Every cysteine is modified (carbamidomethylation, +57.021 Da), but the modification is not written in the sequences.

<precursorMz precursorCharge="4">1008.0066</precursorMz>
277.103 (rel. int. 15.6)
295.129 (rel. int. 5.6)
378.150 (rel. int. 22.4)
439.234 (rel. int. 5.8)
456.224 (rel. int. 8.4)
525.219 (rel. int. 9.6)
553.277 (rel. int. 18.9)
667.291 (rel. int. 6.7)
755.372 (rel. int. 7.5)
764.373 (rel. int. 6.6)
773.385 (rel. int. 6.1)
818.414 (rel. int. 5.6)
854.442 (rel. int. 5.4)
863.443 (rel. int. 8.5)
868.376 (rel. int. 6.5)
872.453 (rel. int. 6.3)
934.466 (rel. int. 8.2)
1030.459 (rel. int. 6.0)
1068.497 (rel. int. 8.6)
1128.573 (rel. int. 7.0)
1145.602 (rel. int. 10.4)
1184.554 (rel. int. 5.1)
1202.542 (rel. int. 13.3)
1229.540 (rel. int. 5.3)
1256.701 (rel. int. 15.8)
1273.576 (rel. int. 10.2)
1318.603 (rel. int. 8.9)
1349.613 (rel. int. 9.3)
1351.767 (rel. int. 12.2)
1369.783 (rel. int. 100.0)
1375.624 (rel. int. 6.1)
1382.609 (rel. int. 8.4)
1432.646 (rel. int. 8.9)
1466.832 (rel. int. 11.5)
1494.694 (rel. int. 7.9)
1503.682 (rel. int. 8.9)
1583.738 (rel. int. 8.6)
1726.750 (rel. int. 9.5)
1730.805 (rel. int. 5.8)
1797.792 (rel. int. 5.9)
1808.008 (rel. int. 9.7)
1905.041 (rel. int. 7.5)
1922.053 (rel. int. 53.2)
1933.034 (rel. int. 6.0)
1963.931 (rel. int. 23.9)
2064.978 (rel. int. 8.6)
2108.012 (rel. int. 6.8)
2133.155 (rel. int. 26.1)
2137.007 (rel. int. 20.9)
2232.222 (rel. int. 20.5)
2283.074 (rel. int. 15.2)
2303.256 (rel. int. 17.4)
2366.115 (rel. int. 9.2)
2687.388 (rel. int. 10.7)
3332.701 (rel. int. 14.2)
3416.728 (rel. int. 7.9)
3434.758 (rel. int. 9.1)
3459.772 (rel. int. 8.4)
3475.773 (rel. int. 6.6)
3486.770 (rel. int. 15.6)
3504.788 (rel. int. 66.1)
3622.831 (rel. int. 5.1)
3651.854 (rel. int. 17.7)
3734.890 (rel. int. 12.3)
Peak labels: 277.103 [y2]; 378.150 [y3]; 525.219 [y4]; 1229.540 [y10]; 1726.750 [y15]; 1797.792 [y16]; 773.385 [b7]; 872.453 [b8]; 1256.701 [b11]; 1369.783 [b12]; 1466.832 [b13]; 1808.008 [b16]; 1922.053 [b17]; 2133.155 [b19]; 2232.222 [b20]; 2303.256 [b21]; 2687.388 [b25]; 3332.701 [b30]; 3504.788 [b32]; 3651.854 [b33]; 1273.576 [y23-17(2+)]; 456.224 [b4-18]; 755.372 [b7-18]; 854.442 [b8-18]; 1351.767 [b12-18]; 1905.041 [b17-17]; 3416.728 [b31-17]; 3486.770 [b32-18]; 3734.890 [b34-18]; 439.234 [internal PPPF]; 553.277 [internal PPPFN]
First choice: SLSWADLVQKKIPPPFNPNVAGPDDIRNFDTAFTEE
Match confidence: 90%
Chemical formula: C183H274N46O57
Precursor mass error: +0.4 ppm
Explained intensity: 66%
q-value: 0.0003
Taxon: Homo sapiens
Observed mass: 4027.997 Da
Order not fixed by the main ion series: S1-L7, Q9-K11, P14-F16, P18-N19, G22-D25, R27-D30, T31-A32

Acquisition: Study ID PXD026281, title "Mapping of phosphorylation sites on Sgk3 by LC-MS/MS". Sampled organism(s): Homo sapiens. Conditions of this sample: strain: HEK 293T cells (expression host); material: purified recombinant Sgk3 protein; extract: GluC digest. Protein cleavage by Glu-C. MS used: Q Exactive. The software merged each recognised isotope cluster into one peak at charge 1.